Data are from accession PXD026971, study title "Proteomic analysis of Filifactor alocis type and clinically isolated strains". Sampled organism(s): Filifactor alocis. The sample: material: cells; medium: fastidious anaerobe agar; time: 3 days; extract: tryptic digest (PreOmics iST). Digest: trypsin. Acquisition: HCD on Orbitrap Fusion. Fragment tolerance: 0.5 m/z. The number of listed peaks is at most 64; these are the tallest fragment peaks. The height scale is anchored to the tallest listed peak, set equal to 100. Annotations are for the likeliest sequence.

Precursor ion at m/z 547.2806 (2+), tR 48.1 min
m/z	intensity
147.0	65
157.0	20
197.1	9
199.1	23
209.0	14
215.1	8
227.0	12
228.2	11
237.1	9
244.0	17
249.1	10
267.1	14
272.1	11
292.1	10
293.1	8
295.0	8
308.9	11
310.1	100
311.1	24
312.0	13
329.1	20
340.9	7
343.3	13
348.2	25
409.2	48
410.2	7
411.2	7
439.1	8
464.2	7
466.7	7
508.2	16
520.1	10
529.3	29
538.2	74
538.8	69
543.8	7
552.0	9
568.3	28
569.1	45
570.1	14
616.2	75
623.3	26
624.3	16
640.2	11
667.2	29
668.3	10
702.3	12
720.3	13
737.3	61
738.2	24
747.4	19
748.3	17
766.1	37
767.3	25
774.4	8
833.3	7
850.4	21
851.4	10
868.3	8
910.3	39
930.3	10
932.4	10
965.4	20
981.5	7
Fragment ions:
147.0: y1+ +K
310.1: y2+ +Y
409.2: y3+ +V
508.2: y4+ +V
623.3: y5+ +D
737.3: y6+ +N
850.4: y7+ +L
965.4: y8+ +D
244.0: b2+ +QD
292.1: y2-H2O+
720.3: y6-NH3+
833.3: y7-NH3+
227.0: b2-NH3+
569.1: b5-NH3+
667.2: b6-H2O+
930.3: b8-NH3+
329.1: a3+
538.2: prec-H2O++
410.2: y3+ M+1
570.1: b5-NH3+ M+1
668.3: b6-H2O+ M+1
738.2: y6+ M+1
851.4: y7+ M+1
Best candidate: QDLNDVVYK
Certainty: almost certain
Modifications: none
Calculated monoisotopic mass: 1092.5451 Da
Mass error: +1.4 ppm
Share of listed intensity explained: 48%
Cleavages seen: 8 of 8
Protein match: Protein translocase subunit SecA (secA, E8RK69)
Position in protein: 398-406
Species: Filifactor alocis
Precursor neutral mass: 1092.547 Da
Stretches of unproven order: none